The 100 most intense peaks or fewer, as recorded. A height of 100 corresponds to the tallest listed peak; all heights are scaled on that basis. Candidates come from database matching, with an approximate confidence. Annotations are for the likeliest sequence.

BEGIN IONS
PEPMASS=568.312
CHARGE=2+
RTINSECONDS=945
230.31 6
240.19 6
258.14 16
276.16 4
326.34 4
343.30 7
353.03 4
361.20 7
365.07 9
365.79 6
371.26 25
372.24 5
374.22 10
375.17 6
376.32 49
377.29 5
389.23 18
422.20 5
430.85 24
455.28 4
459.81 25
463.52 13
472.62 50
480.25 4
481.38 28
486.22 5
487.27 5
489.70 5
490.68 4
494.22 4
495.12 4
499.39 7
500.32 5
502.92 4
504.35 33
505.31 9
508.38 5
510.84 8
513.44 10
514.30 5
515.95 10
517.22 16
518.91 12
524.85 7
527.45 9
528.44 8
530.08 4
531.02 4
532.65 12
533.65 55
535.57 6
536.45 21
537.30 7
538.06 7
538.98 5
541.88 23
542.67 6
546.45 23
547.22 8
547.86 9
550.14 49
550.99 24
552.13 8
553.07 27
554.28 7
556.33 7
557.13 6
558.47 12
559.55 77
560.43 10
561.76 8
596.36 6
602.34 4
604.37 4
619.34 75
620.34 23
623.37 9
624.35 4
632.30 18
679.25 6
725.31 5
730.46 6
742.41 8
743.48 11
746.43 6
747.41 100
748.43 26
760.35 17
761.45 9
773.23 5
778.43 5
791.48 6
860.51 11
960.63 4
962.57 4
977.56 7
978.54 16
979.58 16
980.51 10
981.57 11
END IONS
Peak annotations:
m/z 376.32: y1 +K(tmt)
m/z 504.35: y2 +Q
m/z 619.34: y3 +D
m/z 747.41: y4 +Q
m/z 374.22: y4++
m/z 860.51: y5 +I
m/z 430.85: y5++
m/z 481.38: y6++ +T
m/z 276.16: b3 +SST
m/z 389.23: b4 +I
m/z 517.22: b5 +Q
m/z 632.30: b6 +D
m/z 760.35: b7 +Q
m/z 487.27: y2-NH3
m/z 602.34: y3-NH3
m/z 730.46: y4-NH3
m/z 258.14: b3-H2O
m/z 371.26: b4-H2O
m/z 742.41: b7-H2O
m/z 361.20: a4
m/z 559.55: p-H2O++
m/z 372.24: b4-H2O isotope
m/z 377.29: y1 isotope
m/z 505.31: y2 isotope
m/z 620.34: y3 isotope
m/z 748.43: y4 isotope
m/z 761.45: b7 isotope
Candidates, best first: {"SSTIQDQK(tmt)": 0.99}
Mods: a TMT 6/10/11-plex tag on K8 | Chemical formula: C44[13C]4H83N12[15N]O18 | Calculated mass: 1134.6084 Da | Intensity explained: 46% | Protein match: Actin-binding protein WASF2 (WASF2, Q9Y6W5) | Location: 102-109 | Order not shown by the fragments: none

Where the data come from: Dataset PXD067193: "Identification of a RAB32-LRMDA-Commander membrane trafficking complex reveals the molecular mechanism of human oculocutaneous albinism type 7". Organism(s): Homo sapiens. Sample conditions: material: GFP-trap pulldown from cultured cells; treatment: GFP-trap pull-down; method: TMT 10plex, high-pH fractionated, SPS-MS3, Proteome Discoverer result file. The protease here was trypsin. The peptide ions were fragmented by CID. MS2 resolution: low (0.5 m/z tolerance).